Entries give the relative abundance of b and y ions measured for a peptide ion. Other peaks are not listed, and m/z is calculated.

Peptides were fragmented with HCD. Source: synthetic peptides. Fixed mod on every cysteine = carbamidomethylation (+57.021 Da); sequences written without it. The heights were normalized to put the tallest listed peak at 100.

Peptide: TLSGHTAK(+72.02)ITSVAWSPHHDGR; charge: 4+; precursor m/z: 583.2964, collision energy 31
174.087 [3] [y3++] 175.119 [97] [y1] 215.139 [92] [b2] 232.140 [74] [y2] 242.617 [8] [y4++] 269.128 [10] [y7+++]
311.146 [39] [y5++] 347.167 [14] [y3] 359.673 [56] [y6++] 403.189 [49] [y7++] 434.730 [11] [b8++] 484.226 [37] [y4]
491.272 [14] [b9++] 496.228 [33] [y8++] 496.251 [12] [b5] 509.272 [9] [b14+++] 531.747 [44] [y9++] 541.796 [19] [b10++]
581.281 [48] [y10++] 597.299 [9] [b6] 621.285 [8] [y5] 624.797 [26] [y11++] 668.336 [17] [b7] 675.321 [63] [y12++]
700.348 [55] [b19+++] 706.016 [47] [y19+++] 718.338 [83] [y6] 719.355 [100] [b20+++] 743.710 [2] [y20+++] 763.404 [20] [b14++]
867.440 [4] [y15++] 868.452 [35] [b8] 917.963 [13] [y16++] 981.536 [3] [b9] 991.449 [21] [y8] 1062.486 [15] [y9]
1082.584 [2] [b10] 1161.555 [8] [y10] 1248.587 [2] [y11]

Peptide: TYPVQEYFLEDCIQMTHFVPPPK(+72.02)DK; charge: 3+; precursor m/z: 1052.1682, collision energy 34
147.113 [8] [y1] 262.140 [4] [y2] 265.118 [7] [b2] 362.171 [4] [b3] 377.211 [2] [y6++] 462.256 [4] [y3]
559.309 [22] [y4] 589.298 [2] [b5] 656.361 [31] [y5] 753.414 [100] [y6] 852.483 [6] [y7] 1136.610 [3] [y9]
1219.082 [2] [y19++] 1237.658 [4] [y10] 1368.698 [4] [y11] 1496.757 [3] [y12]

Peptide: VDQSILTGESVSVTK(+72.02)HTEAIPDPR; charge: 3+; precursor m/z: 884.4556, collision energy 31
175.119 [6] [y1] 215.103 [3] [b2] 272.172 [100] [y2] 343.161 [5] [b3] 399.211 [1] [y7++] 430.193 [3] [b4]
484.251 [4] [y4] 518.265 [1] [y9++] 543.277 [2] [b5] 597.336 [1] [y5] 656.361 [1] [b6] 668.373 [1] [y6]
668.846 [1] [y11++] 718.381 [1] [y12++] 757.409 [1] [b7] 797.415 [2] [y7] 811.431 [1] [y14++] 814.430 [1] [b8]
854.947 [1] [y15++] 898.463 [3] [y8] 947.979 [3] [y17++] 992.497 [1] [b18++] 998.503 [3] [y18++] 1035.522 [2] [y9]
1055.045 [3] [y19++] 1084.558 [1] [b20++] 1111.587 [1] [y20++] 1155.103 [2] [y21++] 1216.606 [1] [b12] 1235.638 [1] [y10]
1336.686 [3] [y11] 1435.754 [1] [y12] 1522.786 [1] [y13] 1621.854 [1] [y14] 1837.929 [1] [y16] 1995.998 [1] [y18]

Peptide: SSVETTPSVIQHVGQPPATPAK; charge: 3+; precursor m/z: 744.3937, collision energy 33
147.113 [36] [y1] 175.071 [14] [b2] 218.150 [4] [y2] 274.140 [16] [b3] 315.203 [65] [y3] 403.182 [9] [b4]
416.250 [14] [y4] 483.274 [13] [y10++] 551.804 [8] [y11++] 584.340 [8] [y6] 672.375 [7] [y13++] 681.393 [100] [y7]
711.865 [50] [b14++] 765.425 [11] [y15++] 809.452 [4] [y8] 813.952 [71] [y16++] 864.476 [26] [y17++] 866.473 [41] [y9]
914.999 [18] [y18++] 965.541 [59] [y10] 979.521 [21] [y19++] 1102.600 [24] [y11] 1230.659 [18] [y12] 1343.743 [11] [y13]

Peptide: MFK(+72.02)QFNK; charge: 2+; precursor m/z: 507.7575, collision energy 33
147.113 [20] [y1] 261.156 [27] [y2] 279.116 [11] [b2] 368.703 [5] [y5++] 408.224 [41] [y3] 442.237 [13] [y6++]
479.232 [24] [b3] 536.283 [34] [y4] 607.291 [4] [b4] 736.399 [100] [y5] 754.359 [3] [b5] 883.467 [70] [y6]

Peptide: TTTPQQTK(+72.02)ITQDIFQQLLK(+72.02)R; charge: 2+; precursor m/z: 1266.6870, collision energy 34
175.119 [42] [y1] 375.235 [32] [y2] 488.319 [20] [y3] 601.403 [18] [y4] 729.462 [18] [y5] 857.520 [25] [y6]
1004.589 [39] [y7] 1071.568 [5] [b9] 1115.115 [8] [y17++] 1117.673 [34] [y8] 1232.700 [37] [y9] 1360.758 [31] [y10]
1461.806 [100] [y11] 1574.890 [51] [y12] 1775.006 [19] [y13] 1876.054 [25] [y14]

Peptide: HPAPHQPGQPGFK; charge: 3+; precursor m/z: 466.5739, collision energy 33
147.113 [11] [y1] 235.119 [71] [b2] 270.638 [12] [b5++] 294.181 [11] [y2] 306.156 [18] [b3] 334.667 [16] [b6++]
351.203 [14] [y3] 365.698 [18] [y7++] 403.209 [26] [b4] 448.255 [100] [y4] 475.733 [10] [b9++] 540.268 [28] [b5]
546.783 [10] [y10++] 630.828 [9] [y12++] 633.336 [18] [y6] 730.388 [80] [y7]

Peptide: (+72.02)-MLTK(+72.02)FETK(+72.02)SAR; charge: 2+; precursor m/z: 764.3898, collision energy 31
175.119 [53] [y1] 246.156 [31] [y2] 317.153 [23] [b2] 383.196 [2] [b5++] 418.201 [15] [b3] 533.304 [49] [y4]
606.317 [21] [y9++] 634.352 [44] [y5] 677.334 [6] [b10++] 763.394 [55] [y6] 910.463 [100] [y7] 1110.579 [49] [y8]
1211.627 [23] [y9] 1324.711 [5] [y10]

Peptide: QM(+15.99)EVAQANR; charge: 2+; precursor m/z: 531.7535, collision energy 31
175.119 [20] [y1] 244.632 [1] [y4++] 276.101 [10] [b2] 280.151 [1] [y5++] 289.162 [10] [y2] 329.685 [1] [y6++]
360.199 [29] [y3] 394.206 [1] [y7++] 405.144 [6] [b3] 467.724 [1] [y8++] 488.258 [35] [y4] 504.212 [2] [b4]
559.295 [100] [y5] 658.363 [30] [y6] 703.308 [1] [b6] 787.406 [57] [y7] 888.388 [1] [b8] 934.441 [3] [y8]

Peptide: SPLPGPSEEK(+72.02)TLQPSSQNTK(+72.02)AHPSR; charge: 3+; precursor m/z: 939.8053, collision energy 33
175.119 [33] [y1] 185.092 [32] [b2] 298.176 [23] [b3] 359.204 [69] [y3] 496.263 [23] [y4] 567.300 [13] [y5]
598.296 [10] [b11++] 691.345 [36] [y12++] 868.464 [12] [y7] 982.506 [20] [y8] 1110.565 [13] [y9] 1195.584 [10] [b11]
1197.597 [15] [y10] 1260.620 [23] [y22++] 1284.629 [13] [y11] 1365.688 [7] [y24++] 1381.682 [100] [y12] 1436.727 [6] [b13]
1509.740 [14] [y13] 1622.824 [7] [y14]

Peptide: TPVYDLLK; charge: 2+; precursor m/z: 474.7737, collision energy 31
147.113 [72] [y1] 199.108 [33] [b2] 260.197 [55] [y2] 298.176 [30] [b3] 373.281 [32] [y3] 375.723 [7] [y6++]
424.250 [100] [y7++] 488.308 [15] [y4] 576.266 [8] [b5] 651.371 [73] [y5] 750.440 [48] [y6] 802.435 [4] [b7]
847.492 [22] [y7]

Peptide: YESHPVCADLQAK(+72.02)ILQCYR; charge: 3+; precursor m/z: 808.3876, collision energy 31
175.119 [100] [y1] 293.113 [19] [b2] 313.639 [1] [y4++] 338.182 [35] [y2] 380.145 [4] [b3] 517.204 [31] [b4]
526.781 [2] [y7++] 586.756 [2] [b10++] 614.257 [4] [b5] 626.271 [10] [y4] 713.325 [31] [b6] 775.903 [4] [y12++]
1022.509 [1] [y16++] 1172.504 [2] [b10] 1251.651 [1] [y9]

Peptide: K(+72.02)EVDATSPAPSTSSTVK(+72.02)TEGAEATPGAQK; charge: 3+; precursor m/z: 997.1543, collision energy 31
147.113 [4] [y1] 202.119 [1] [y4++] 275.171 [6] [y2] 330.166 [12] [b2] 346.208 [4] [y3] 402.193 [2] [b7++]
403.230 [8] [y4] 429.234 [14] [b3] 450.719 [1] [b8++] 465.238 [1] [y10++] 486.238 [2] [b9++] 500.283 [100] [y5]
534.764 [3] [b10++] 544.261 [8] [b4] 601.330 [24] [y6] 615.298 [11] [b5] 672.367 [13] [y7] 680.341 [6] [y13++]
716.346 [9] [b6] 766.360 [2] [b15++] 780.399 [1] [y15++] 801.410 [10] [y8] 803.378 [8] [b7] 872.447 [10] [y9]
900.431 [1] [b8] 929.469 [25] [y10] 961.471 [1] [y19++] 966.476 [1] [b18++] 971.468 [13] [b9] 1009.997 [3] [y20++]
1045.516 [1] [y21++] 1058.511 [10] [y11] 1059.508 [4] [b20++] 1068.521 [1] [b10] 1094.042 [1] [y22++] 1095.026 [1] [b21++]
1137.558 [2] [y23++] 1155.553 [4] [b11] 1159.548 [21] [b22++] 1159.559 [21] [y12] 1359.675 [15] [y13] 1458.743 [2] [y14]
1531.712 [2] [b15] 1559.791 [3] [y15] 1630.781 [2] [b16] 1646.823 [1] [y16] 1733.855 [1] [y17] 1830.897 [1] [b17]

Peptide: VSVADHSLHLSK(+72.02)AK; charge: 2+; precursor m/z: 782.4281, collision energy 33
147.113 [41] [y1] 187.108 [77] [b2] 218.150 [58] [y2] 286.176 [28] [b3] 357.213 [9] [b4] 418.266 [59] [y3]
472.240 [12] [b5] 473.741 [12] [b9++] 505.298 [100] [y4] 546.812 [54] [y9++] 609.299 [30] [b6] 618.382 [48] [y5]
639.844 [12] [y11++] 673.857 [10] [b12++] 696.331 [29] [b7] 755.441 [58] [y6] 809.415 [14] [b8] 868.525 [22] [y7]
946.474 [27] [b9] 955.557 [54] [y8] 1092.616 [27] [y9] 1146.590 [14] [b11] 1207.643 [21] [y10] 1278.680 [14] [y11]